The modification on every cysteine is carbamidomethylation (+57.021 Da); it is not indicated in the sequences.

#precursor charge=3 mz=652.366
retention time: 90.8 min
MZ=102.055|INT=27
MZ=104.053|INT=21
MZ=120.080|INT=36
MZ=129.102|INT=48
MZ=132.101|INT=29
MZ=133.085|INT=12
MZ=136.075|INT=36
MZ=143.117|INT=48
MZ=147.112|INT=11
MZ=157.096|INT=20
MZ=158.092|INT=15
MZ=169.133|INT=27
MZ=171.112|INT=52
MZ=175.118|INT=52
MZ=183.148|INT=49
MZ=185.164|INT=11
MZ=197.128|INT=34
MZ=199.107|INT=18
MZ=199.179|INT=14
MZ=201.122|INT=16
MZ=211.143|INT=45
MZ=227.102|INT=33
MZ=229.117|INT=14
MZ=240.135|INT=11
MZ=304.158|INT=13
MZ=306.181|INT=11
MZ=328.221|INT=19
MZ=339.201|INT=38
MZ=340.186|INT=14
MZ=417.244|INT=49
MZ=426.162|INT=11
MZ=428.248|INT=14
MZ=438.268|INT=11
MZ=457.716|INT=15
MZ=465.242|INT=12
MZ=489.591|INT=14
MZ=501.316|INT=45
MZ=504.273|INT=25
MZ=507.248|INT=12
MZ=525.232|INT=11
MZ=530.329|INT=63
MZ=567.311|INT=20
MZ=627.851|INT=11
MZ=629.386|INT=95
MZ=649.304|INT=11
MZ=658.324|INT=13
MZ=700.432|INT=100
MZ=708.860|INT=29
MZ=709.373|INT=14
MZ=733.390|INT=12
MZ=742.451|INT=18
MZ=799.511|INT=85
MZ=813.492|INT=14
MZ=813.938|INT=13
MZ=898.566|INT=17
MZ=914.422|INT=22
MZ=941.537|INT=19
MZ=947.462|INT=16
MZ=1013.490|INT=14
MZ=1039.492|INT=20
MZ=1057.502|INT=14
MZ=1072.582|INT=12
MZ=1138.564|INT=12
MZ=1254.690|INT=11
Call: AVSGLSVSPDGSVVAVLIER
Confidence: secure
Modifications: none; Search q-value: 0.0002; Precursor neutral mass: 1954.076 Da; Order not shown by the fragments: A1-V2, S3-L5, S6-S8, P9-S12
Assignments:
immonium E 102.055
a2 143.117
y1-NH3 158.092
b2 171.112
y1 175.118
int(LS) 201.122
b3-H2O 240.135
y2 304.158
y3 417.244
b5 428.248
y4 530.329
y12++ 627.851
y5 629.386
y6 700.432
y7 799.511
y8 898.566
b12-H2O 1039.492
b12 1057.502
b13-H2O 1138.564
y12 1254.690

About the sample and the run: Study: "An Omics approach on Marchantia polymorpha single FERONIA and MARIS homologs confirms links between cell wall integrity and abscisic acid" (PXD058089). Organism of origin: Marchantia polymorpha. Recorded for this sample: run type: fraction series; material: thallus with rhizoids; pooled conditions: Tak-1, Tak-2, Mpfer-1, Mpmri-1; extract: strong cation exchange fractionation; fraction: SCX fraction 7. The digesting enzyme was trypsin. Fragmentation: HCD; instrument: Q Exactive Plus.